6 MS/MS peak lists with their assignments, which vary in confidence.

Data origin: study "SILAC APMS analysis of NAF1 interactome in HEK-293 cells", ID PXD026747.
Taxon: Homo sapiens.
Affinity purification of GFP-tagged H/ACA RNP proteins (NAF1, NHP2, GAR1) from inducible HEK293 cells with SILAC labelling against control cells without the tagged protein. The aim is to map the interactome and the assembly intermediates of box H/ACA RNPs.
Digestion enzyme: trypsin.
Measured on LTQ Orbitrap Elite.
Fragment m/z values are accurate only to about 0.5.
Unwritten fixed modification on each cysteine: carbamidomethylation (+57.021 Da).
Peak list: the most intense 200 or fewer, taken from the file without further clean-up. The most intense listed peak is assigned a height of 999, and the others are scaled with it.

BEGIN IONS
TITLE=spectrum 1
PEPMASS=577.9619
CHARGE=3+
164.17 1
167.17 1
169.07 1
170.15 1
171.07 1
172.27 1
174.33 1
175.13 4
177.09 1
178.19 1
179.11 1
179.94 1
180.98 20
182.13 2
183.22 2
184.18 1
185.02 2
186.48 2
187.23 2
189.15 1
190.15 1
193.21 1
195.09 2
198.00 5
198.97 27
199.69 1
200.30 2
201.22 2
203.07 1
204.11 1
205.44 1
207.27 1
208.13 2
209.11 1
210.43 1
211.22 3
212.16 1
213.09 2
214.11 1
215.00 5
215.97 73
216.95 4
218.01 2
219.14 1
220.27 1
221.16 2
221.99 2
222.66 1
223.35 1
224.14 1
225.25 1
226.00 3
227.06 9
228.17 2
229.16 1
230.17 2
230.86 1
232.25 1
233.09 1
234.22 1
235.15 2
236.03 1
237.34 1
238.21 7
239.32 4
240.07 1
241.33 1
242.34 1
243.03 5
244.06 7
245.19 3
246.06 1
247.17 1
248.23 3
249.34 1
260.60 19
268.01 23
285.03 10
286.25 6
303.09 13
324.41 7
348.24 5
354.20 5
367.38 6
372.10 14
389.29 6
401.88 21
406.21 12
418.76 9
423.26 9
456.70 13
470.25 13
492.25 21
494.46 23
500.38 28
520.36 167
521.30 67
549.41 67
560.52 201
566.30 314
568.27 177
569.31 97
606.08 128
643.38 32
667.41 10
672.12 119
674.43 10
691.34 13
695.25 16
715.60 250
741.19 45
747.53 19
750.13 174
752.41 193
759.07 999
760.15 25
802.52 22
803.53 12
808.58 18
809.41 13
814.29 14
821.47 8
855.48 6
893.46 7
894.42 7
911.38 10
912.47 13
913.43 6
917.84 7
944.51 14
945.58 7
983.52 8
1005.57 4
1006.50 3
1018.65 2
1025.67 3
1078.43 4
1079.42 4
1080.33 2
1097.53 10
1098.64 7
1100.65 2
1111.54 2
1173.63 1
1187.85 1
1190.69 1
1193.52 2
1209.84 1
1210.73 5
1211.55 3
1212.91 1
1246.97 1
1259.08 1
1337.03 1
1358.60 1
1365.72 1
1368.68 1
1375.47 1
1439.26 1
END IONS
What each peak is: 180.98 -> y1; 198.97 -> b2-17; 215.97 -> b2; 401.88 -> y8(2+); 520.36 -> y10(2+); 606.08 -> b13-17(2+); 643.38 -> y13(2+); 672.12 -> y14(2+); 715.60 -> y15(2+); 741.19 -> b16(2+); 750.13 -> y16-18(2+) or y16-17(2+); 759.07 -> y16(2+); 802.52 -> y8; 803.53 -> y8 iso1
Interpretation: SQSSGSSATHPISVPGAR(+6)
Estimated probability: 0.99
Not ruled out: none
Share of listed intensity explained: 54%; Taxon: Homo sapiens; Stretches of unproven order: S1-Q2, S6-A8, T9-H10, P11-G16

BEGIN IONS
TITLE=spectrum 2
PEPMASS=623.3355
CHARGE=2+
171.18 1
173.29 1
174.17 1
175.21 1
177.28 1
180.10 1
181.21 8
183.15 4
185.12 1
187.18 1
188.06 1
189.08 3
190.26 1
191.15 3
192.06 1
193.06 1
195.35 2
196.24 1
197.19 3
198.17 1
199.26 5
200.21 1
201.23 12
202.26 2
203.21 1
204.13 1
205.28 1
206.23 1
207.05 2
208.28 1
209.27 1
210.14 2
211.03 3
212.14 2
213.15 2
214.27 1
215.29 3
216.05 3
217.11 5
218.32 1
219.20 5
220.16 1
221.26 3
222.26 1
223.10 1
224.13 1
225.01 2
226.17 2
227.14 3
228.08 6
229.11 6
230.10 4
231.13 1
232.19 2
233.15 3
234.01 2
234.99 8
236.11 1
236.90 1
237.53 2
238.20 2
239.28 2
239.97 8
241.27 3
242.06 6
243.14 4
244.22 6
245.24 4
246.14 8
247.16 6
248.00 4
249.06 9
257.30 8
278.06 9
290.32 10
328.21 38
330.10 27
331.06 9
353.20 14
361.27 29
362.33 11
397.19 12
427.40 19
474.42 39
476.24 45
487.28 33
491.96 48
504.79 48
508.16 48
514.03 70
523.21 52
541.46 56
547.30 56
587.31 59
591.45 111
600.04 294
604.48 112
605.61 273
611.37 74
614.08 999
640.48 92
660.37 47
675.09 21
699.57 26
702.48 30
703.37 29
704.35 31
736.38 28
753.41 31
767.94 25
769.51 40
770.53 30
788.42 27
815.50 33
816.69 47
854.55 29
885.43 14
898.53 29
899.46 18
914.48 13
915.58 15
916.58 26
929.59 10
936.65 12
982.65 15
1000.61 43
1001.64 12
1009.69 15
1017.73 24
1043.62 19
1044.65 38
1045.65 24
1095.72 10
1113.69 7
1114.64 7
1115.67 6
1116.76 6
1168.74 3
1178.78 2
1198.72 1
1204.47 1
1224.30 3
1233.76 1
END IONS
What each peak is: 476.24 -> y3; 547.30 -> y4; 600.04 -> b6; 614.08 -> prec-18(2+)
Interpretation: MGQEPGVAK(+4)YR(+6)
Estimated probability: 0.45
Not ruled out: none

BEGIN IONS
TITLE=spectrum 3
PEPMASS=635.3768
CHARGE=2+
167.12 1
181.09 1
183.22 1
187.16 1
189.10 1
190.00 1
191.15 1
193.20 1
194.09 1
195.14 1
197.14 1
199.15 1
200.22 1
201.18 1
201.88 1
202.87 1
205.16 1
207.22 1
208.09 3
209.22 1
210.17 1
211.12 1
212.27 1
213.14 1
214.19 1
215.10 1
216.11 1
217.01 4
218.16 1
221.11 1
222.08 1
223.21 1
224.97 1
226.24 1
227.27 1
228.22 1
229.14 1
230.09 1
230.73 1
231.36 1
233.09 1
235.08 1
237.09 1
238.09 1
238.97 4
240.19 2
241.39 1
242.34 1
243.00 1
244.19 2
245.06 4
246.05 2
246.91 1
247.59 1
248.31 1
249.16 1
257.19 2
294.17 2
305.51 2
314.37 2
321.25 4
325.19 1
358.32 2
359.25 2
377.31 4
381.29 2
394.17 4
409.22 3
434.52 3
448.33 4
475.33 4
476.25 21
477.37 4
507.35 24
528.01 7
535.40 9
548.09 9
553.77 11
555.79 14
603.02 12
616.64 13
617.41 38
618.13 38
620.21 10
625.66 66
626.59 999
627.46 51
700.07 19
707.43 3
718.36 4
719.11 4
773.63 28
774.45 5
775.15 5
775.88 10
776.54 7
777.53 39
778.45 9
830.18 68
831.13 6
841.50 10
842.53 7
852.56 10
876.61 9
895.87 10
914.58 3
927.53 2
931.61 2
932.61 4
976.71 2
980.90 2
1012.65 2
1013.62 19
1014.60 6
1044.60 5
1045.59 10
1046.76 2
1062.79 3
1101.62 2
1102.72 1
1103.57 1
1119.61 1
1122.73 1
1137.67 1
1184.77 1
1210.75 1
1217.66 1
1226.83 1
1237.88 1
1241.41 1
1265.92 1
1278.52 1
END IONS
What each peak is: 476.25 -> b4-17; 477.37 -> b4-17 iso1; 507.35 -> y9(2+); 626.59 -> prec-18(2+); 777.53 -> y7; 778.45 -> y7 iso1
Interpretation: QQHVIETLIGK(+4)
Estimated probability: 0.30
Not ruled out: none

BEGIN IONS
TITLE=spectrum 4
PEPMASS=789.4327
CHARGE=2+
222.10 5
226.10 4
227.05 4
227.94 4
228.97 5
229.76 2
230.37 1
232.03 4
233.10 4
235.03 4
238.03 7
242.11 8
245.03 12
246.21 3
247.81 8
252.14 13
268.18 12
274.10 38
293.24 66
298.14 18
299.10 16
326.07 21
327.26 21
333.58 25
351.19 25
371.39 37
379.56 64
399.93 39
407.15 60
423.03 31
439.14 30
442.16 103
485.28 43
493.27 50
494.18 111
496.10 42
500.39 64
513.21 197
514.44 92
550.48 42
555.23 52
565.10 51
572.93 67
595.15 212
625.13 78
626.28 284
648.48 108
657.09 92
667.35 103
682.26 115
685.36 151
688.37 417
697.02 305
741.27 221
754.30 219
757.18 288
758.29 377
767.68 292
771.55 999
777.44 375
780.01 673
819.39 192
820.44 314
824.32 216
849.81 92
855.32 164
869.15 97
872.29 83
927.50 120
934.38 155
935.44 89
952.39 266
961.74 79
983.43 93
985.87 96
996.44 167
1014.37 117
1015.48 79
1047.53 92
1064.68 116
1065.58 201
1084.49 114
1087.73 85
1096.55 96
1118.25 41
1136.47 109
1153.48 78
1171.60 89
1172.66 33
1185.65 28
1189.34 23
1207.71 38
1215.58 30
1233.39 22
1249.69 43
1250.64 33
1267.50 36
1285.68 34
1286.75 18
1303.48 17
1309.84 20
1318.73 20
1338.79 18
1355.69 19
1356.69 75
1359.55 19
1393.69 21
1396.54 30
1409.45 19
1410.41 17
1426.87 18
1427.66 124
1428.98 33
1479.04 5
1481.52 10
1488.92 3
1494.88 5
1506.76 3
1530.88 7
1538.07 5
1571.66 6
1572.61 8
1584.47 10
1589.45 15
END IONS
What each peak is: 222.10 -> y2; 293.24 -> y3; 407.15 -> y4; 442.16 -> b4; 485.28 -> a5; 494.18 -> y5; 513.21 -> b5; 595.15 -> y6; 626.28 -> b6; 688.37 -> y13-18(2+); 697.02 -> y13(2+); 754.30 -> b7; 780.01 -> prec-18(2+); 824.32 -> y8; 855.32 -> b8; 934.38 -> y9-18; 935.44 -> y9-18 iso1; 952.39 -> y9; 983.43 -> b9; 1047.53 -> y10-18; 1065.58 -> y10; 1084.49 -> b10; 1136.47 -> y11; 1153.48 -> b11-18; 1171.60 -> b11; 1172.66 -> b11 iso1; 1207.71 -> y12; 1267.50 -> b12-18; 1285.68 -> b12; 1286.75 -> b12 iso1; 1356.69 -> b13; 1393.69 -> y13; 1427.66 -> b14
Interpretation: AIWAALQTQTSNAAK(+4)
Estimated probability: 0.99
Not ruled out: none
Share of listed intensity explained: 43%; Taxon: Homo sapiens; Stretches of unproven order: A1-I2

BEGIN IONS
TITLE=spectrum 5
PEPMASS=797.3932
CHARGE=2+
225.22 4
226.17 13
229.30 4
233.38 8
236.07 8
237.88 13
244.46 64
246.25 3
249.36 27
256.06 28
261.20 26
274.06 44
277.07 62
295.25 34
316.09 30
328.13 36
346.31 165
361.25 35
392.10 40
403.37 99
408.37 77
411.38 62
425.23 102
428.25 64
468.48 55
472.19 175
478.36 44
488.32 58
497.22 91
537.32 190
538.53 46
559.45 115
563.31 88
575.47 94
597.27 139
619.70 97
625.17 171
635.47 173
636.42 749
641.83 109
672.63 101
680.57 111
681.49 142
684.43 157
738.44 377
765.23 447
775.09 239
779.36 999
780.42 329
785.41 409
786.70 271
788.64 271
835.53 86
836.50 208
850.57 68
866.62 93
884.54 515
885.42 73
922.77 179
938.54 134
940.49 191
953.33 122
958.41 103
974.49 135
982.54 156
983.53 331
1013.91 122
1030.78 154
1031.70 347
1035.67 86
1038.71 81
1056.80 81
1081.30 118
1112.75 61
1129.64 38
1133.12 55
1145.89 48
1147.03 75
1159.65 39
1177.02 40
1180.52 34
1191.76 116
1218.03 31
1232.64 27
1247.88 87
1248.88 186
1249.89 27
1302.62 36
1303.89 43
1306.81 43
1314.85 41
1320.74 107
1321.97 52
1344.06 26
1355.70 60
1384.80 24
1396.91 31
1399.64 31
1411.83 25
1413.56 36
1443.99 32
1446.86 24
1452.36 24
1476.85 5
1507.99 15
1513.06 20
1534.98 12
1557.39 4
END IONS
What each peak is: 246.25 -> a2; 256.06 -> b2-18; 274.06 -> b2; 328.13 -> y2; 361.25 -> b3; 408.37 -> y3-17; 425.23 -> y3; 636.42 -> y5; 788.64 -> prec-18(2+); 836.50 -> y7; 940.49 -> b8-18; 958.41 -> b8; 983.53 -> y8; 1129.64 -> y9-17; 1302.62 -> y11-18; 1320.74 -> y11; 1413.56 -> b12
Interpretation: SWSSYFSLPNPFR(+6)
Estimated probability: 0.99
Not ruled out: none
Share of listed intensity explained: 20%; Taxon: Homo sapiens; Stretches of unproven order: S1-W2, S4-Y5, S7-L8, P9-N10

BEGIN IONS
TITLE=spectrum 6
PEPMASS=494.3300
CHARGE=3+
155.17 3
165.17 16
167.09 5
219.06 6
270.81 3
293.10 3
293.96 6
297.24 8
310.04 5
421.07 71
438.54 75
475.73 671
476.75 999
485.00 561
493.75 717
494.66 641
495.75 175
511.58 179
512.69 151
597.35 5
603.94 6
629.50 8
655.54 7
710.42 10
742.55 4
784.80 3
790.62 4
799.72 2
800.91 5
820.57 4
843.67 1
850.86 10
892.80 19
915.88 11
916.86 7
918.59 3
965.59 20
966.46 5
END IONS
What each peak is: no assignments
Interpretation: not identified